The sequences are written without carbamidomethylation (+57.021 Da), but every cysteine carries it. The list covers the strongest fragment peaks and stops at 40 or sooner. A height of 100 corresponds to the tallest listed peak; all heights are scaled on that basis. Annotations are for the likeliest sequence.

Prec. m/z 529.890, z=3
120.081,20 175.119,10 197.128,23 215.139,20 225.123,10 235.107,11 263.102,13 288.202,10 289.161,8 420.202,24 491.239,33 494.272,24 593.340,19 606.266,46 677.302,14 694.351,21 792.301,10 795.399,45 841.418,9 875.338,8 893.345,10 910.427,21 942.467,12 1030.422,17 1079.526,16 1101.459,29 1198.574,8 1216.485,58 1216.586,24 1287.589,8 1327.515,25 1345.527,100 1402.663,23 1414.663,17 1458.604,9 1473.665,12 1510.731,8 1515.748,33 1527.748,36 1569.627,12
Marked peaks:
175.119  y(1) +R
420.202  y(3) +NM
491.239  b(5)
Likeliest peptide: KSSSTSESGDSDNMR
Match confidence: weak
Observed mass: 1586.648 Da

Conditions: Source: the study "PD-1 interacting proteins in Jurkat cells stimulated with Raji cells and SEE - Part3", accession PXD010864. Sample species: Homo sapiens. The sample: strain: Jurkat T cells with Raji B cells; material: cell lysate; extract: Strep-Tactin affinity purification of PD-1 complexes. Proteins were digested with trypsin. Note that the instrument was Orbitrap Fusion Lumos. The peak lists were processed by MaxQuant, which moves fragments of known charge to their 1+ m/z.